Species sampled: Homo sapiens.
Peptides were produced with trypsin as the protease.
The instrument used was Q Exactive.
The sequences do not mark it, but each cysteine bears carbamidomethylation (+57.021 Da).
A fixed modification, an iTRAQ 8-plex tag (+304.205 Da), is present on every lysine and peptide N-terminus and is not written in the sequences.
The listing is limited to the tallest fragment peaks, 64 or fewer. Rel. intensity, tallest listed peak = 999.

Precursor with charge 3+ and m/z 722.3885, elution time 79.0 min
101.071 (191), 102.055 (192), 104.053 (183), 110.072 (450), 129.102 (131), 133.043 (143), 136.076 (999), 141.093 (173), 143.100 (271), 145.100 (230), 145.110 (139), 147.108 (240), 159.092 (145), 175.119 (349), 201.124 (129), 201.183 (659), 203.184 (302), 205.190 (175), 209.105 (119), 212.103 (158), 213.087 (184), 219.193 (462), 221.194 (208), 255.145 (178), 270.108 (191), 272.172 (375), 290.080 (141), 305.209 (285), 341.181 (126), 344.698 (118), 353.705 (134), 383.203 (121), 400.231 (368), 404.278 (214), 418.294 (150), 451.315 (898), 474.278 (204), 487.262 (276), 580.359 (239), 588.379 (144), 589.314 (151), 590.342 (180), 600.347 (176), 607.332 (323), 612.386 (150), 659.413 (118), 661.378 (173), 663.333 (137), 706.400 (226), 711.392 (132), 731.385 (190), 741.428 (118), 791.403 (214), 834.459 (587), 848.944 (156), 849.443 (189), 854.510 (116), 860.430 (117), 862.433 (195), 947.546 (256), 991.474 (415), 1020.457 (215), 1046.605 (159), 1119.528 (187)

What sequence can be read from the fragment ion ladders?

The precursor at m/z 722.3885 with charge 3+ has a neutral mass of 2164.144 Da.

Reading the y ions from the C-terminus, with water plus a proton (19.018) as the start:
y1 175.119: +156.101 = R
y2 272.172: +97.053 = P
y3 400.231: +128.059 = Q
y4 487.262: +87.031 = S
y5 600.347: +113.085 = L/I
y6 731.385: +131.038 = M
y7 860.430: +129.045 = E
y8 1020.457: +160.027 = C(+57.02)
y9 1119.528: +99.071 = V
MH+ exceeds the last y ion by 1045.62, corresponding to a gap (residues unknown)

b series from the N-terminal end, starting value H+ (1.007):
b? 607.332: +606.325 = a gap (residues unknown)
b? 706.400: +99.068 = V
b? 834.459: +128.059 = Q
b? 947.546: +113.087 = L/I
b? 1046.605: +99.059 = V

So far the sequence reads [606.325]VQLVVCEMLSQPR, with masses in place of the unread parts. L = Leu or Ile.

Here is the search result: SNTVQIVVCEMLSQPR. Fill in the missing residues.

The gap of 606.325 is (+304.21)-SNT, calculated 606.328.
The whole peptide comes to 2164.129 Da, against 2164.144 measured.

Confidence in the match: 0.90
Matched peaks: 101.071 (Imm-Q) | 102.055 (Imm-E) | 104.053 (Imm-M) | 133.043 (Imm-C(cam)) | 175.119 (y1) | 255.145 (y2-NH3) | 272.172 (y2) | 383.203 (y3-NH3) | 400.231 (y3) | 487.262 (y4) | 600.347 (y5) | 607.332 (b3) | 706.400 (b4) | 731.385 (y6) | 834.459 (b5) | 860.430 (y7) | 947.546 (b6) | 1020.457 (y8) | 1046.605 (b7) | 1119.528 (y9)